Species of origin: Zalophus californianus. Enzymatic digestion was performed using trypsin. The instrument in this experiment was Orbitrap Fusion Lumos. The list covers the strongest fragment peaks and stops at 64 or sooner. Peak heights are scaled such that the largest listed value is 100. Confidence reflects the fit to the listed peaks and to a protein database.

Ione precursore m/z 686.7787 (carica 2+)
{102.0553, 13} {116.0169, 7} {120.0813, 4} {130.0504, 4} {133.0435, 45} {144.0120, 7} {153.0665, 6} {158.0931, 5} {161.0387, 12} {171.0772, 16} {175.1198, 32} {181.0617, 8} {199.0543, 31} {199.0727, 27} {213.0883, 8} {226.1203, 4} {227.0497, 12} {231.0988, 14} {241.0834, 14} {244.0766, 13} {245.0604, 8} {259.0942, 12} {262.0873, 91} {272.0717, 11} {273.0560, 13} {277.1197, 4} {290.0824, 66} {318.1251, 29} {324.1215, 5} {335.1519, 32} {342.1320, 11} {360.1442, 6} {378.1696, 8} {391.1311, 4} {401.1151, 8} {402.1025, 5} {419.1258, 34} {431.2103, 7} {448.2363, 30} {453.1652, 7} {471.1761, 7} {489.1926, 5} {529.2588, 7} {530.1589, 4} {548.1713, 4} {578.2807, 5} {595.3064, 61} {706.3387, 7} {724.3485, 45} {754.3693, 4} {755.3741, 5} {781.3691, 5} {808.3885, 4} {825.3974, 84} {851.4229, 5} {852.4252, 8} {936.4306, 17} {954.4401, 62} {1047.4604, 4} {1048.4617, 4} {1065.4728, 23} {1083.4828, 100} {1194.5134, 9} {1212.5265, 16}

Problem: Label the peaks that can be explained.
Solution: 175.12 = y_1 | 335.15 = y_2 | 448.24 = y_3 | 595.31 = y_4 | 724.35 = y_5 | 825.40 = y_6 | 954.44 = y_7 | 1083.48 = y_8 | 1212.53 = y_9 | 290.08 = b_2 | 419.13 = b_3 | 548.17 = b_4 | 158.09 = y_1-NH3 | 318.13 = y_2-NH3 | 431.21 = y_3-NH3 | 578.28 = y_4-NH3 | 706.34 = y_5-H2O | 936.43 = y_7-H2O | 1065.47 = y_8-H2O | 1194.51 = y_9-H2O | 272.07 = b_2-H2O | 401.12 = b_3-H2O | 530.16 = b_4-H2O | 133.04 = a_1 | 262.09 = a_2 | 391.13 = a_3 | 213.09 = internal-ET-H2O | 231.10 = internal-ET | 241.08 = internal-EE-H2O | 259.09 = internal-EE | 277.12 = internal-EF | 342.13 = internal-EET-H2O | 360.14 = internal-EET | 378.17 = internal-TEF | 102.06 = imm E | 120.08 = imm F

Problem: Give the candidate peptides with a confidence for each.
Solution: C[Carbamidomethyl]EEETEFIC[Carbamidomethyl]R (99%)